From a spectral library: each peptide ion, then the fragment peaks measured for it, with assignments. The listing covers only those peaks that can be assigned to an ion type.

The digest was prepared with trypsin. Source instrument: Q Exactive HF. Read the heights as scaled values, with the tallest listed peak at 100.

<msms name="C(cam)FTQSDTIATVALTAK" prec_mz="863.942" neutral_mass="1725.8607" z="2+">
<data>
<pt Mz="120.081" intensity="11" annotation="immonium F"/>
<pt Mz="129.103" intensity="9" annotation="y1-H2O+"/>
<pt Mz="130.087" intensity="4" annotation="y1-NH3+"/>
<pt Mz="133.043" intensity="15" annotation="a1+"/>
<pt Mz="147.113" intensity="13" annotation="y1+"/>
<pt Mz="212.104" intensity="4" annotation="TQ-H2O internal"/>
<pt Mz="218.150" intensity="12" annotation="y2+"/>
<pt Mz="230.114" intensity="15" annotation="TQ internal"/>
<pt Mz="249.124" intensity="4" annotation="FT internal"/>
<pt Mz="280.112" intensity="100" annotation="a2+"/>
<pt Mz="308.107" intensity="41" annotation="b2+"/>
<pt Mz="317.146" intensity="3" annotation="TQS internal"/>
<pt Mz="319.198" intensity="21" annotation="y3+"/>
<pt Mz="343.198" intensity="4" annotation="ATVA internal"/>
<pt Mz="391.144" intensity="15" annotation="b3-H2O+"/>
<pt Mz="409.155" intensity="27" annotation="b3+"/>
<pt Mz="432.175" intensity="4" annotation="TQSD internal"/>
<pt Mz="432.282" intensity="12" annotation="y4+"/>
<pt Mz="503.320" intensity="18" annotation="y5+"/>
<pt Mz="519.203" intensity="3" annotation="b4-H2O+"/>
<pt Mz="602.391" intensity="6" annotation="y6+"/>
<pt Mz="703.437" intensity="9" annotation="y7+"/>
<pt Mz="774.475" intensity="16" annotation="y8+"/>
<pt Mz="887.566" intensity="5" annotation="y9+"/>
<pt Mz="988.615" intensity="4" annotation="y10+"/>
<pt Mz="1103.626" intensity="5" annotation="y11+"/>
<pt Mz="1190.668" intensity="10" annotation="y12+"/>
<pt Mz="1301.708" intensity="3" annotation="y13-NH3+"/>
<pt Mz="1302.708" intensity="5" annotation="y13-NH3+ isotope"/>
<pt Mz="1303.712" intensity="5" annotation="y13-NH3+ 2nd isotope"/>
<pt Mz="1419.781" intensity="3" annotation="y14+"/>
</data>
</msms>
Conf.: confident

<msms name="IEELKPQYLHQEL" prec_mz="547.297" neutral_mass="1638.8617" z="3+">
<data>
<pt Mz="132.102" intensity="20" annotation="y1+"/>
<pt Mz="136.076" intensity="37" annotation="immonium Y"/>
<pt Mz="215.139" intensity="100" annotation="a2+"/>
<pt Mz="243.134" intensity="56" annotation="b2+"/>
<pt Mz="371.192" intensity="16" annotation="y3-H2O+"/>
<pt Mz="372.180" intensity="13" annotation="b3+"/>
<pt Mz="389.185" intensity="11" annotation="PQY internal"/>
<pt Mz="502.269" intensity="14" annotation="PQYL internal"/>
<pt Mz="526.263" intensity="34" annotation="y4+"/>
<pt Mz="569.807" intensity="9" annotation="y9-NH3++"/>
<pt Mz="578.310" intensity="20" annotation="y9++"/>
<pt Mz="639.327" intensity="28" annotation="PQYLH internal"/>
<pt Mz="767.387" intensity="29" annotation="PQYLHQ internal"/>
<pt Mz="802.415" intensity="8" annotation="y6+"/>
<pt Mz="1001.531" intensity="8" annotation="b8+"/>
<pt Mz="1010.505" intensity="16" annotation="y8-NH3+"/>
<pt Mz="1027.523" intensity="57" annotation="y8+"/>
</data>
</msms>
Conf.: confident